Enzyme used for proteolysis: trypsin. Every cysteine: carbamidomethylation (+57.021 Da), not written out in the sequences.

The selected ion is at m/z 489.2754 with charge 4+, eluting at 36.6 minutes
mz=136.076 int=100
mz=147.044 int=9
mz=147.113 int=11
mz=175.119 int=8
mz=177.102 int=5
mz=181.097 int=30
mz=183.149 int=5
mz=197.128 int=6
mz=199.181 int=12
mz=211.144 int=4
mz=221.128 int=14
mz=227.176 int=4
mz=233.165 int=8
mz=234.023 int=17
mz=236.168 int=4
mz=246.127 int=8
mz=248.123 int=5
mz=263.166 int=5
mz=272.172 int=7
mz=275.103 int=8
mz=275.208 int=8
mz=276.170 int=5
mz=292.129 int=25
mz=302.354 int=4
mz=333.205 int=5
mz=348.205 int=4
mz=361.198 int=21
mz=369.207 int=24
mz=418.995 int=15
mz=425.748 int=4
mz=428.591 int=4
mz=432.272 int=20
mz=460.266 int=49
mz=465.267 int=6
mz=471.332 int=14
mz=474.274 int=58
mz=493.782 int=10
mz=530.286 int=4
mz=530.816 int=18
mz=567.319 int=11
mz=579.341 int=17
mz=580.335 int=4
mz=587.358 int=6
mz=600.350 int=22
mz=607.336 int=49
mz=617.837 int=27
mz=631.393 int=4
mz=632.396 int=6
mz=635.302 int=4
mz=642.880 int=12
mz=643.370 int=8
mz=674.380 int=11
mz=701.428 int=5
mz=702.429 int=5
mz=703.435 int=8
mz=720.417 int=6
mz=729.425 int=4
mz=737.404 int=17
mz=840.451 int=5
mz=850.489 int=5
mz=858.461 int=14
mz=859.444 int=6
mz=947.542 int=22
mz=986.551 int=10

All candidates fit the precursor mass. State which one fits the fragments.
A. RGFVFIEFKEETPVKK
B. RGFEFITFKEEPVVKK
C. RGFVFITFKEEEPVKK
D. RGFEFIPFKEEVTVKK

C, i.e. RGFVFITFKEEEPVKK. Ion matches (b and y): 13 for A, 4 for B, 15 for C and 5 for D.

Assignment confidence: 99%
Fragment ions:
147.11 y1
236.17 y4++
275.21 y2
333.21 a3
361.20 b3
432.27 a4
460.27 b4
471.33 y4
493.78 y8++
567.32 y9++
579.34 a5
607.34 b5
617.84 y10++
674.38 y11++
720.42 b6
840.45 b14++
858.46 y7
986.55 y8
Probably mixed in: YQILPLHSQIPR, charge 3, m/z 488.95; its peaks: y1 175.12, y2 272.17, b2 292.13, y5 600.35, y6 737.40, y7 850.49, y8 947.54